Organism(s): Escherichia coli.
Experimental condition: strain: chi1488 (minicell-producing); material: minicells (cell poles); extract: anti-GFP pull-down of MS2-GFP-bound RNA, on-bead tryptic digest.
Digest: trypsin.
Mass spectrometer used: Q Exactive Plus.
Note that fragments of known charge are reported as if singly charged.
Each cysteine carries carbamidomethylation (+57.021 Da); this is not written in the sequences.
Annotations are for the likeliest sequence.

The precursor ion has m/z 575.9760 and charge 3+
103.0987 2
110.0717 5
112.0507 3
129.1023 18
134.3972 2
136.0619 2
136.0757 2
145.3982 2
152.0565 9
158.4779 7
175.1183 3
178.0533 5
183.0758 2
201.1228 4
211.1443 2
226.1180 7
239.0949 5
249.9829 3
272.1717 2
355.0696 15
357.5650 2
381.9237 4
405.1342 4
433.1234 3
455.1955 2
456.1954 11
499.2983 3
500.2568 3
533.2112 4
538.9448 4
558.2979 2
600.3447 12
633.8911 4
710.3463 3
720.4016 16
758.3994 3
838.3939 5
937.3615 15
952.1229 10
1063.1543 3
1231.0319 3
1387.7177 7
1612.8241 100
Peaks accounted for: 175.12 [y1 +R], 272.17 [y2 +P], 499.30 [y5 +GGL], 600.34 [y6 +T], 1387.72 [y14], 758.40 [y15++ +Q], 1612.82 [y16 +P], 211.14 [b2 +IP], 226.12 [internal PQ]
Hits:
1. IPQESGGTKDITGGLPR (0.90)
Modified residues: none
Formula: C73H124N22O26
Error: +0.3 ppm
Bonds covered: 7 of 16
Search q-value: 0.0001
Source protein: DNA-directed RNA polymerase subunit beta' (rpoC, P0A8T8)
Location: 1124-1140
Organism: Escherichia coli
Observed mass: 1724.906 Da
Stretches of unproven order: E4-I11, G13-L15